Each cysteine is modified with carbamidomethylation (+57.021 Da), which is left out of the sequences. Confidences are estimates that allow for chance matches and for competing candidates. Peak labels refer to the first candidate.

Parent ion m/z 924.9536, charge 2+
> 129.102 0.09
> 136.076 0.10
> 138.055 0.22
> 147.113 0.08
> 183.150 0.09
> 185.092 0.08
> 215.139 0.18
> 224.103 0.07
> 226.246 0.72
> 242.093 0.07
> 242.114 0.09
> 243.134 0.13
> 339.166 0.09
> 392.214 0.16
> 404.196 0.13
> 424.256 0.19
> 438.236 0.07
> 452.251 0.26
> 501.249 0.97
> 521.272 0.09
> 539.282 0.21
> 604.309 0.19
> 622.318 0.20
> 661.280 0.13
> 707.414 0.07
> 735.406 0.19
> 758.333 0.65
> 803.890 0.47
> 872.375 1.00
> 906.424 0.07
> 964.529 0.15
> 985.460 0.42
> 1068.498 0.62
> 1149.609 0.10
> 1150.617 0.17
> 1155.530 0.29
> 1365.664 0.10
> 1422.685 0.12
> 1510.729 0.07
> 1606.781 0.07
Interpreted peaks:
| m/z | ion |
|---|---|
| 129.102 | y1-18 |
| 147.113 | y1 |
| 185.092 | internal PS |
| 215.139 | a2 |
| 224.103 | internal PSG-18 |
| 242.114 | internal PSG |
| 243.134 | b2 |
| 339.166 | internal PSGP |
| 404.196 | y3 |
| 452.251 | internal PSGPI |
| 501.249 | y4 |
| 539.282 | internal PSGPIS |
| 661.280 | y5 |
| 758.333 | y6 |
| 803.890 | y15^2 |
| 872.375 | y7 |
| 985.460 | y8 |
| 1068.498 | y9 |
| 1155.530 | y10 |
| 1365.664 | y12 |
| 1422.685 | y13 |
| 1606.781 | y15 |
Putative peptide: LEPSGPIST(-18.01)INPCPPCK
Conf.: 90%
Next best: none
Mass error: +0.9 ppm
Bonds covered: 12 of 16
Precursor neutral mass: 1847.893 Da

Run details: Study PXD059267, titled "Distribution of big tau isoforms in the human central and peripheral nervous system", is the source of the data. The sample comes from Homo sapiens. Digested with trypsin. Acquisition details: instrument Orbitrap Exploris 480, fragmentation HCD.